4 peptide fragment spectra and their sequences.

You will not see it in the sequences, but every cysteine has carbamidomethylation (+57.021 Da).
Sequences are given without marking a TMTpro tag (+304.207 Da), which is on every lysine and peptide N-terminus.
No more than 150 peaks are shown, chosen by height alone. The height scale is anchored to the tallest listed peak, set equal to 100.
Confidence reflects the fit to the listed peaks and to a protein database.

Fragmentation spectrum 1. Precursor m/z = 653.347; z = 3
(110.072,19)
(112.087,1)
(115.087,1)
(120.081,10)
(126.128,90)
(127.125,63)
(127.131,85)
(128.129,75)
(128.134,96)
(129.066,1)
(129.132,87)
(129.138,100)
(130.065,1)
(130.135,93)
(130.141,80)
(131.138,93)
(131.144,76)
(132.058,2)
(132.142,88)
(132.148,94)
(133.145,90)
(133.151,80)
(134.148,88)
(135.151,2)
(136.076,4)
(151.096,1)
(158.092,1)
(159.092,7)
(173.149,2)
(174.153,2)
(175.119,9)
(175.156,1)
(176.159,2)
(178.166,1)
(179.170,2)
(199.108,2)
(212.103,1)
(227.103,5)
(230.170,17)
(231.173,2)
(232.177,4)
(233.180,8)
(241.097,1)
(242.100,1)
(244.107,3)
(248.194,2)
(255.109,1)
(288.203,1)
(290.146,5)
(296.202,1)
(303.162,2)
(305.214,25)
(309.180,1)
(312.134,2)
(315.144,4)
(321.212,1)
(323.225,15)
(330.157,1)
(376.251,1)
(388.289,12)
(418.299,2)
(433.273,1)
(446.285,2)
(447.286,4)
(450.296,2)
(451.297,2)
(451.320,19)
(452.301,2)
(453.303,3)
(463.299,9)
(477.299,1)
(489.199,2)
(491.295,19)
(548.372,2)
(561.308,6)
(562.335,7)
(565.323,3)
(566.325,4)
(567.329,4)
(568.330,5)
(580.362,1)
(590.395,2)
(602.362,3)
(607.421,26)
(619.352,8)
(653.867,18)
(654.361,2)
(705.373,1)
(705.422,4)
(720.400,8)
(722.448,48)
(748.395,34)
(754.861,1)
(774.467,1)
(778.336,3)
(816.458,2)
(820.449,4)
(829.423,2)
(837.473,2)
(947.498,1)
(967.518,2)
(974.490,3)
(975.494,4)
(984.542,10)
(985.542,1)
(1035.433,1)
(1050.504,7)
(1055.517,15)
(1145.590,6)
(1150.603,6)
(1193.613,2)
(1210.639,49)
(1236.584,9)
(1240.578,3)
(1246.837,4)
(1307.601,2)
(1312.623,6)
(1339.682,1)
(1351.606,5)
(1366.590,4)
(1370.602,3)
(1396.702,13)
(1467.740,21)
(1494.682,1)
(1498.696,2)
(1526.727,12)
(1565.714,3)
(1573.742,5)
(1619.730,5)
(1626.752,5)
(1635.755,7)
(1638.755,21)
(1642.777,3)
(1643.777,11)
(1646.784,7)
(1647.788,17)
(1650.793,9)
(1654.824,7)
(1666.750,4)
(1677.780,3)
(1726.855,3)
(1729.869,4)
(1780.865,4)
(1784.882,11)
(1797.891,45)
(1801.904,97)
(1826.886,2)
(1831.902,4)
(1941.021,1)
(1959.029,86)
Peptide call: WAGEPEFDDRK - 0.99
Modified residues: only the fixed ones
Chemical formula: C76[13C]14H134N18[15N]4O26
Bonds covered: 9 of 10
Peaks accounted for: y(1) 451.320, y(2) 607.421, y(3) 722.448, y(4) 837.473, y(5) 984.542, y(7) 1210.639, y(8) 1339.682, y(9) 1396.702, y(10) 1467.740, b(1) 491.295, b(2) 562.335, b(3) 619.352, b(4) 748.395, b(6) 974.490, b(8) 1236.584, b(9) 1351.606, y(2)-NH3 590.395, y(3)-NH3 705.422, y(4)-NH3 820.449, y(5)-NH3 967.518, y(7)-NH3 1193.613, a(1) 463.299, a(4) 720.400, int(PEFD) 489.199, Imm-R-NH3 112.087, Imm-F 120.081, Imm-W 159.092, intact tag 305.214, tag reporter 126.128, tag reporter 127.125, tag reporter 127.131, tag reporter 128.129, tag reporter 128.134, tag reporter 129.132, tag reporter 129.138, tag reporter 130.135, tag reporter 130.141, tag reporter 131.138, tag reporter 131.144, tag reporter 132.142, tag reporter 132.148, tag reporter 133.145, tag reporter 133.151, tag reporter 134.148, tag reporter 135.151, b(6) 13C 975.494, y(5) 13C 985.542

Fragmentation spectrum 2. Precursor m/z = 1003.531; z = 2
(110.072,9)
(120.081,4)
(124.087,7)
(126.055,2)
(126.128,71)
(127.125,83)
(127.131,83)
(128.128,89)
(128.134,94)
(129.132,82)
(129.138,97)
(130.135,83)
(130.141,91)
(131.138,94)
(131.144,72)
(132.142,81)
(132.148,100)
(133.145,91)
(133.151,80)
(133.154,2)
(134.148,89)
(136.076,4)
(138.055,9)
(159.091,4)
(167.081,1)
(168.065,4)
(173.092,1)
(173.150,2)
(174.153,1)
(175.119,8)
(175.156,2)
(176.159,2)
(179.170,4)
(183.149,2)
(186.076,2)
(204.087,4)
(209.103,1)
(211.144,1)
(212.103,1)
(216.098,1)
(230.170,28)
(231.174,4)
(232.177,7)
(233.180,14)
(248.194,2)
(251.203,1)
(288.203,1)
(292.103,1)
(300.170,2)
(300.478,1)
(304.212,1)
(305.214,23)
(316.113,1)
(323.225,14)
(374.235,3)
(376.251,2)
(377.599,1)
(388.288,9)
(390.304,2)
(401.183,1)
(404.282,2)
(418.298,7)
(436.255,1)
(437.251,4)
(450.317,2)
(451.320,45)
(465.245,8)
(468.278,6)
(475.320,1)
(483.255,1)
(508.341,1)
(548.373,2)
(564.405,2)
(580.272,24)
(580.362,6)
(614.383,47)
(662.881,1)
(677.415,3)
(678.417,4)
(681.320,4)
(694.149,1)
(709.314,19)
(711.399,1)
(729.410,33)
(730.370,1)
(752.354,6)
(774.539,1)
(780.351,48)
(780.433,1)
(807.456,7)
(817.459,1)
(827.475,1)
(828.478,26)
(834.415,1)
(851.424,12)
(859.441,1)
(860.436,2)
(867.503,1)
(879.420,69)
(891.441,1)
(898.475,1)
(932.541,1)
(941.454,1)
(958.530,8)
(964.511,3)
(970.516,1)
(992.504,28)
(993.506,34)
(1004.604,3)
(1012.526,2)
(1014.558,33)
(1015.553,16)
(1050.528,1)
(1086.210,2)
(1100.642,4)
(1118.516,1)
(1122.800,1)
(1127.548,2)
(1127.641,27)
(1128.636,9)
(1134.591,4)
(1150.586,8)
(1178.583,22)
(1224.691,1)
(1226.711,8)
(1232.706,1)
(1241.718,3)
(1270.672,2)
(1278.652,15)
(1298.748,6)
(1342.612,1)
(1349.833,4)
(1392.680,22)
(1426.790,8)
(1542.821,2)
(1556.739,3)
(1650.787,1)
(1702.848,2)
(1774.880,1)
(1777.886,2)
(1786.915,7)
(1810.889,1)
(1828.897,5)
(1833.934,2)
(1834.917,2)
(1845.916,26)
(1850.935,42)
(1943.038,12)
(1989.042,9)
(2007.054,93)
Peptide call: CDEAVLWVDYK - 0.99
Modified residues: only the fixed ones
Chemical formula: C79[13C]14H142N16[15N]4O26S
Bonds covered: 10 of 10
Peaks accounted for: y(1) 451.320, y(2) 614.383, y(3) 729.410, y(4) 828.478, y(5) 1014.558, y(6) 1127.641, y(7) 1226.711, y(9) 1426.790, b(1) 465.245, b(2) 580.272, b(3) 709.314, b(4) 780.351, b(5) 879.420, b(6) 992.504, b(7) 1178.583, b(9) 1392.680, y(3)-H2O 711.399, a(1) 437.251, a(3) 681.320, a(4) 752.354, a(5) 851.424, a(6) 964.511, a(7) 1150.586, int(LW) 300.170, int(DEA) 316.113, int(WVD) 401.183, Imm-Y 136.076, Imm-W 159.091, intact tag 305.214, tag reporter 126.128, tag reporter 127.125, tag reporter 127.131, tag reporter 128.128, tag reporter 128.134, tag reporter 129.132, tag reporter 129.138, tag reporter 130.135, tag reporter 130.141, tag reporter 131.138, tag reporter 131.144, tag reporter 132.142, tag reporter 132.148, tag reporter 133.145, tag reporter 133.151, tag reporter 133.154, tag reporter 134.148, b(6) 13C 993.506, y(5) 13C 1015.553, y(6) 13C 1128.636

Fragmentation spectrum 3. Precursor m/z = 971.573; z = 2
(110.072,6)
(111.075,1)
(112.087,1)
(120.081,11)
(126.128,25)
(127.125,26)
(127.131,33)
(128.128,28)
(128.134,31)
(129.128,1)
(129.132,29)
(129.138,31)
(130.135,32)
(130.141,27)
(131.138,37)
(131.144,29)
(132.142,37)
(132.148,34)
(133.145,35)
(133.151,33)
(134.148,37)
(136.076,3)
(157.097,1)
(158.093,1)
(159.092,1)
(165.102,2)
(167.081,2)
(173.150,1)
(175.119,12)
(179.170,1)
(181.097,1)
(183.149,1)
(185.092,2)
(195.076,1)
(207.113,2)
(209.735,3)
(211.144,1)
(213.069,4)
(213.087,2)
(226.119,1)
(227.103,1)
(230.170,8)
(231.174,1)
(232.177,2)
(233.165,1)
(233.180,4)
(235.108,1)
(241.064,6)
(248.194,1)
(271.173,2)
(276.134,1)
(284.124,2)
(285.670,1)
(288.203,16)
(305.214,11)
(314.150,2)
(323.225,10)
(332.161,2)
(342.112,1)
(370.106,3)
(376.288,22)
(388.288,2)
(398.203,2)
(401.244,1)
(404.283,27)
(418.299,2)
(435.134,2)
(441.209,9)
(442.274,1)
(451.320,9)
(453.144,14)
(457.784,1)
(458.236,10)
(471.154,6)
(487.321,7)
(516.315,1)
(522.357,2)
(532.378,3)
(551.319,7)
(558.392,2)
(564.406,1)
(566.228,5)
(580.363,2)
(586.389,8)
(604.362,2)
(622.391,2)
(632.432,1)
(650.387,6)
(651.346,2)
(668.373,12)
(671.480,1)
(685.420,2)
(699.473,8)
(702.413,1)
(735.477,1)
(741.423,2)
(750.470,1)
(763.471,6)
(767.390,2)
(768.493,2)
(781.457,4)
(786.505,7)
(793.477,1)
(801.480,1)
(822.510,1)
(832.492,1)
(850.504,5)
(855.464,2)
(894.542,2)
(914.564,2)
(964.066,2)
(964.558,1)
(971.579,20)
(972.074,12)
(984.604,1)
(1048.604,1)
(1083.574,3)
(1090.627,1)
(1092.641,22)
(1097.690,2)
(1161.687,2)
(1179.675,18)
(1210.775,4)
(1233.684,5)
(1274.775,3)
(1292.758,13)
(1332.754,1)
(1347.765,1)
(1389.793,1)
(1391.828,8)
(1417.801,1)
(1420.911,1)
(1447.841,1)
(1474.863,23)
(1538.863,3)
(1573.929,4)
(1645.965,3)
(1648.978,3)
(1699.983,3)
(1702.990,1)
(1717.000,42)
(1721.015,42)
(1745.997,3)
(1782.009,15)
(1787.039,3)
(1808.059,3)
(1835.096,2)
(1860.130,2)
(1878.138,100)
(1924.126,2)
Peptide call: VM[Oxidation]VLSPTLLPLPGER - 0.99
Modified residues: oxidation on M2
Chemical formula: C82[13C]7H153N19[15N]2O24S
Bonds covered: 10 of 14
Peaks accounted for: y(1) 175.119, y(4) 458.236, y(6) 668.373, y(7) 781.457, y(8) 894.542, y(10) 1092.641, y(11) 1179.675, y(12) 1292.758, y(13) 1391.828, y(14) 1538.863, b(1) 404.283, b(2) 551.319, b(3) 650.387, b(4) 763.471, b(5) 850.504, b(7) 1048.604, b(8) 1161.687, b(9) 1274.775, y(1)-NH3 158.093, y(4)-NH3 441.209, y(6)-NH3 651.346, y(14)-CH4SO 1474.863, b(2)-CH4SO 487.321, b(3)-CH4SO 586.389, b(4)-CH4SO 699.473, b(5)-CH4SO 786.505, b(5)-H2O 832.492, b(7)-CH4SO 984.604, b(8)-CH4SO 1097.690, b(9)-CH4SO 1210.775, b(11)-CH4SO 1420.911, a(1) 376.288, a(3) 622.391, a(4) 735.477, a(5) 822.510, prec++ 971.579, int(PGE) 284.124, Imm-R-NH3 112.087, intact tag 305.214, tag reporter 126.128, tag reporter 127.125, tag reporter 127.131, tag reporter 128.128, tag reporter 128.134, tag reporter 129.128, tag reporter 129.132, tag reporter 129.138, tag reporter 130.135, tag reporter 130.141, tag reporter 131.138, tag reporter 131.144, tag reporter 132.142, tag reporter 132.148, tag reporter 133.145, tag reporter 133.151, tag reporter 134.148, prec++ 13C 972.074

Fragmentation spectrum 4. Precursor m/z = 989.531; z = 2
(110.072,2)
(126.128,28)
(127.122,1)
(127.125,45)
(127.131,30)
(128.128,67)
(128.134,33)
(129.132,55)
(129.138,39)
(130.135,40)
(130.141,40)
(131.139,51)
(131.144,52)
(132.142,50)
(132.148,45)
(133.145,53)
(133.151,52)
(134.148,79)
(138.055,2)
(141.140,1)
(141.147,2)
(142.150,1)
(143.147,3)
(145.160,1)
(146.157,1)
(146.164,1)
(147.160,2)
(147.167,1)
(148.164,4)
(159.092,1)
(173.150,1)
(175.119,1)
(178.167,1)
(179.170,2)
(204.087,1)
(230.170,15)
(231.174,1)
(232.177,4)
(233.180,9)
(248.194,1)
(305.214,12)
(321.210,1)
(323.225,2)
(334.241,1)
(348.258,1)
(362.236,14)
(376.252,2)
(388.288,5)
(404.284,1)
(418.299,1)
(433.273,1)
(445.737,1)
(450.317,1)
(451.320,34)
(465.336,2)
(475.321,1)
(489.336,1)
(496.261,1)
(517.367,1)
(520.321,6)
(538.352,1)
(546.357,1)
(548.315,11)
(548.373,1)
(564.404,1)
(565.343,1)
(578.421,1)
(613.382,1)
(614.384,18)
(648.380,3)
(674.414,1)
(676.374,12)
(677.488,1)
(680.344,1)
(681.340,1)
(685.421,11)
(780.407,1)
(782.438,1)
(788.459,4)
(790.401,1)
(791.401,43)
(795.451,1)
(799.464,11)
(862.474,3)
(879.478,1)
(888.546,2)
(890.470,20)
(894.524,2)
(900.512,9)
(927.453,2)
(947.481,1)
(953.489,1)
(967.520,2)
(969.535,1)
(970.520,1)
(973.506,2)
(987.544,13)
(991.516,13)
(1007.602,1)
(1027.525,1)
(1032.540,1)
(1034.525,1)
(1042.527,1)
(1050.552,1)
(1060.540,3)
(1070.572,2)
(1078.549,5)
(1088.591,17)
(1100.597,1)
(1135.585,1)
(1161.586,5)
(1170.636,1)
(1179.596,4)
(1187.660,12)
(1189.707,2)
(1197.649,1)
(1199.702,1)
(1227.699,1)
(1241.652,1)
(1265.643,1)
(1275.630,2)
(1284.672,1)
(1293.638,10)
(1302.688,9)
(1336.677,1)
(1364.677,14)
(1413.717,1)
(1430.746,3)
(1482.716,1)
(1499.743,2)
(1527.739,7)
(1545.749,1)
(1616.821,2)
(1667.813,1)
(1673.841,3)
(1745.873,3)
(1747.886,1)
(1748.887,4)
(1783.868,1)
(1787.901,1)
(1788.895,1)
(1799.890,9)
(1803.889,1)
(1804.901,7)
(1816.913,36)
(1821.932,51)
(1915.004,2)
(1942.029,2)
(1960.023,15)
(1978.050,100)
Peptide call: GWQDVTSTNAYK - 0.99
Modified residues: only the fixed ones
Chemical formula: C76[13C]14H138N18[15N]4O27
Bonds covered: 11 of 11
Peaks accounted for: y(1) 451.320, y(2) 614.384, y(3) 685.421, y(4) 799.464, y(5) 900.512, y(6) 987.544, y(7) 1088.591, y(8) 1187.660, y(9) 1302.688, y(10) 1430.746, y(11) 1616.821, b(1) 362.236, b(2) 548.315, b(3) 676.374, b(4) 791.401, b(5) 890.470, b(6) 991.516, b(7) 1078.549, b(8) 1179.596, b(9) 1293.638, b(10) 1364.677, b(11) 1527.739, y(4)-NH3 782.438, y(6)-H2O 969.535, y(6)-NH3 970.520, y(7)-H2O 1070.572, y(8)-NH3 1170.636, y(9)-H2O 1284.672, y(10)-NH3 1413.717, b(6)-H2O 973.506, b(7)-H2O 1060.540, b(8)-H2O 1161.586, b(9)-H2O 1275.630, a(1) 334.241, a(2) 520.321, a(3) 648.380, a(5) 862.474, a(7) 1050.552, a(9) 1265.643, a(10) 1336.677, a(11) 1499.743, prec 1978.050, Imm-W 159.092, intact tag 305.214, tag reporter 126.128, tag reporter 127.122, tag reporter 127.125, tag reporter 127.131, tag reporter 128.128, tag reporter 128.134, tag reporter 129.132, tag reporter 129.138, tag reporter 130.135, tag reporter 130.141, tag reporter 131.139, tag reporter 131.144, tag reporter 132.142, tag reporter 132.148, tag reporter 133.145, tag reporter 133.151, tag reporter 134.148

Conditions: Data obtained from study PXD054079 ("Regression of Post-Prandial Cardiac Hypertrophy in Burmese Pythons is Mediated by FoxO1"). The sample was prepared from Python bivittatus. Proteins were cut into peptides with trypsin. Instrument of acquisition: Q Exactive HF-X. The software merged each recognised isotope cluster into one peak at charge 1.